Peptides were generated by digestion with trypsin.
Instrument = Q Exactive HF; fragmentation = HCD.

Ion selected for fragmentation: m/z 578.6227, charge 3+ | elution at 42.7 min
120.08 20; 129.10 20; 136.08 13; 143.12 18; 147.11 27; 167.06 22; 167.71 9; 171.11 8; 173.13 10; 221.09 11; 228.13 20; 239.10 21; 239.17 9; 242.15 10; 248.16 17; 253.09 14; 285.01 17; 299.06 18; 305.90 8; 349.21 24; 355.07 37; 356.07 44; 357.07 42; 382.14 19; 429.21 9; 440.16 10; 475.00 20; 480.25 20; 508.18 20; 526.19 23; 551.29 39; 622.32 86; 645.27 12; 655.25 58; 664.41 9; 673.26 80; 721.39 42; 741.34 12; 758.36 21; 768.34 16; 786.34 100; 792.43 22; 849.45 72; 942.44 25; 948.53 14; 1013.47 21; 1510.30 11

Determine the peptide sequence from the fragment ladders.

Neutral mass 1732.846 Da (precursor m/z 578.6227, 3+).

y series (read from the C-terminus; start 19.018, water plus a proton):
y1 147.11: +128.09 = K
y2 248.16: +101.05 = T
y3 349.21: +101.05 = T
y4 480.25: +131.04 = M
y5 551.29: +71.04 = A
y6 622.32: +71.03 = A
y7 721.39: +99.07 = V
y8 792.43: +71.04 = A
y9 849.45: +57.02 = G
Remaining mass between the last y ion and MH+: 884.40 = a gap that this step does not resolve

b ladder as read from the N-terminus, with a proton (1.007) as the base:
b2 253.09: +252.08 = tentatively D + H, order unknown
b3 382.14: +129.05 = E
b5 526.19: +144.05 = tentatively G + S, order unknown
b6 673.26: +147.07 = F
b7 786.34: +113.08 = L/I
b? 942.44: +156.10 = tentatively R, or G + V, order unknown
b? 1013.47: +71.03 = A

Joining the ladders at b 786.34 and y 849.45: 99.07 = V

These steps get as far as <gap 252.08>E<gap 144.05>FLVGAVAAMTTK, leaving the gaps open. Read L as L or I.

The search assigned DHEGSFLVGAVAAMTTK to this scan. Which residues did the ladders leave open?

252.08: DH, 252.086 by calculation
144.05: GS, 144.053 by calculation
The whole peptide comes to 1732.845 Da, against 1732.846 measured.

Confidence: very high, 99%
Identified fragments:
y1 147.11
y2 248.16
y3 349.21
y4 480.25
y5 551.29
y6 622.32
y7 721.39
y8 792.43
y9 849.45
b2 253.09
b3 382.14
b5 526.19
b6 673.26
b7 786.34
b9 942.44
b10 1013.47
y1-H2O 129.10
b5-H2O 508.18
b6-H2O 655.25
b7-H2O 768.34
internal AV-CO 143.12
internal AV 171.11
internal VGA 228.13
internal AVA 242.15
imm F 120.08